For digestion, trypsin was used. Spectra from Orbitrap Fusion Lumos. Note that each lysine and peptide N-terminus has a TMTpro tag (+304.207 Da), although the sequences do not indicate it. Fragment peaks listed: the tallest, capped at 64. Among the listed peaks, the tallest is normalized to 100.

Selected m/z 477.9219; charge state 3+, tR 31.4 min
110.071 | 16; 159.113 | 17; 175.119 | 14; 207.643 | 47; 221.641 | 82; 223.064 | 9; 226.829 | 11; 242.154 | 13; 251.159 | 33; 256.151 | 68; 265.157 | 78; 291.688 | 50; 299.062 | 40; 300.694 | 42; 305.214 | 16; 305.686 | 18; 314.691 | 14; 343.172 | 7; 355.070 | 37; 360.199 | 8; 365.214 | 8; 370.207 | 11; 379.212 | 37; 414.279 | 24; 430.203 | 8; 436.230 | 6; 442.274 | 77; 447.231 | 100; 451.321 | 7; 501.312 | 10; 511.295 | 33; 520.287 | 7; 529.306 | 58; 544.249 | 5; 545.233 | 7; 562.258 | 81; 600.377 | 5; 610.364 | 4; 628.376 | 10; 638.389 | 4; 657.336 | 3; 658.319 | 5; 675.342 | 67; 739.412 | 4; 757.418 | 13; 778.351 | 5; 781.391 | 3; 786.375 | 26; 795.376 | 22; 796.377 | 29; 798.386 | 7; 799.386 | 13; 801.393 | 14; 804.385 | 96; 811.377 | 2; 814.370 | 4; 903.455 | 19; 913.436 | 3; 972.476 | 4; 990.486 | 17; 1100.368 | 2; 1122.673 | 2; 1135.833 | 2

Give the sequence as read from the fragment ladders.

For the precursor at m/z 477.9219 in charge state 3+, the neutral mass is 1430.744 Da.

The y-ion series, read from the C-terminus, with a start of 19.018 (water plus a proton):
y1 175.119: +156.101 = R
y3 360.199: +185.080 = perhaps A + N, or G + Q (order unknown)
y4 447.231: +87.032 = S
y5 562.258: +115.027 = D
y6 675.342: +113.084 = L/I
y7 804.385: +129.043 = E
y8 903.455: +99.070 = V
y9 990.486: +87.031 = S
Going from the last y ion to the whole peptide (MH+): 441.27 = H with the terminal +304.21

b series read N-terminus first; origin at a proton (1.007):
b1 442.274: +441.267 = H with the terminal +304.21
b2 529.306: +87.032 = S
b3 628.376: +99.070 = V
b4 757.418: +129.042 = E

What the steps support is HSVELDS<185.080>R; they leave the rest open. L stands for leucine or isoleucine, which have the same mass.

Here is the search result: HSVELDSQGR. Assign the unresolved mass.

185.080 = QG (calculated 185.080)
The peptide's calculated mass is 1430.744 Da.

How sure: 99%
What each peak is: [(175.119, "y1+"), (360.199, "y3+"), (447.231, "y4+"), (562.258, "y5+"), (675.342, "y6+"), (804.385, "y7+"), (903.455, "y8+"), (990.486, "y9+"), (442.274, "b1+"), (221.641, "b1++"), (529.306, "b2+"), (265.157, "b2++"), (628.376, "b3+"), (314.691, "b3++"), (757.418, "b4+"), (379.212, "b4++"), (343.172, "y3-NH3+"), (430.203, "y4-NH3+"), (544.249, "y5-H2O+"), (545.233, "y5-NH3+"), (657.336, "y6-H2O+"), (658.319, "y6-NH3+"), (786.375, "y7-H2O+"), (972.476, "y9-H2O+"), (511.295, "b2-H2O+"), (256.151, "b2-H2O++"), (610.364, "b3-H2O+"), (305.686, "b3-H2O++"), (739.412, "b4-H2O+"), (370.207, "b4-H2O++"), (414.279, "a1+"), (501.312, "a2+"), (600.377, "a3+"), (110.071, "immonium H"), (305.214, "tag ion")]